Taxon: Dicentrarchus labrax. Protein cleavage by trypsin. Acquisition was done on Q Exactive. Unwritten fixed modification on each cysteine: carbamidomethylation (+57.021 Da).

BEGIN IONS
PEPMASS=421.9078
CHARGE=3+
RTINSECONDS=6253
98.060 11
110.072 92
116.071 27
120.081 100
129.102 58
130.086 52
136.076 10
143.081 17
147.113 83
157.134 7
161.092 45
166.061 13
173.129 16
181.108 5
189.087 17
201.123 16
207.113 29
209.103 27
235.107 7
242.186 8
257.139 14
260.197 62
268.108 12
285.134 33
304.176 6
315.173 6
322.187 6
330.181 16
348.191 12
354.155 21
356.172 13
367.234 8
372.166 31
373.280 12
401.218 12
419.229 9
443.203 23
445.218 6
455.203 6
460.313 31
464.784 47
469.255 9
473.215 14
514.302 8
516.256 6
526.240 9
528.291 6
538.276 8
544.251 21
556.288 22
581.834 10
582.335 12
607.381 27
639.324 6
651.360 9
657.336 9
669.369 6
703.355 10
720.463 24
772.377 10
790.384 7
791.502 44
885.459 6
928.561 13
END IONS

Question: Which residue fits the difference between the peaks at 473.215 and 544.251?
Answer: Difference 71.036, in line with alanine (A) (residue mass 71.037).

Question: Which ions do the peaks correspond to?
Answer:
- 147.113: y1
- 260.197: y2
- 373.280: y3
- 460.313: y4
- 607.381: y5
- 720.463: y6
- 791.502: y7
- 928.561: y8
- 464.784: y8 2+
- 581.834: y10 2+
- 189.087: b2
- 473.215: b4
- 544.251: b5
- 657.336: b6
- 129.102: y1-H2O
- 130.086: y1-NH3
- 242.186: y2-H2O
- 455.203: b4-H2O
- 526.240: b5-H2O
- 639.324: b6-H2O
- 161.092: a2
- 445.218: a4
- 516.256: a5
- 173.129: int(SI-CO)
- 181.108: int(HA-CO)
- 201.123: int(SI)
- 207.113: int(SF-CO)
- 209.103: int(HA)
- 235.107: int(SF)
- 257.139: int(FH-CO)
- 285.134: int(FH)
- 322.187: int(HAL)
- 330.181: int(LFS-H2O)
- 348.191: int(LFS)
- 354.155: int(SFH-H2O)
- 356.172: int(FHA)
- 372.166: int(SFH)
- 419.229: int(ALFS)
- 443.203: int(SFHA)
- 469.255: int(FHAL)
- 110.072: H immonium
- 120.081: F immonium
- 582.335: y10 2+ iso1

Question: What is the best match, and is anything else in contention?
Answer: TSFHALFSILK - near certain

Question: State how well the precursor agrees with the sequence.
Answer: Referenced to the computed m/z of 421.9080, the error is -0.6 ppm.

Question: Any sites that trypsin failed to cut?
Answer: Count: 0.

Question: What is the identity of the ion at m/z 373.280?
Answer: The peak at m/z 373.280 comes from y3, that is, the last 3 residues (ILK), charge 1+.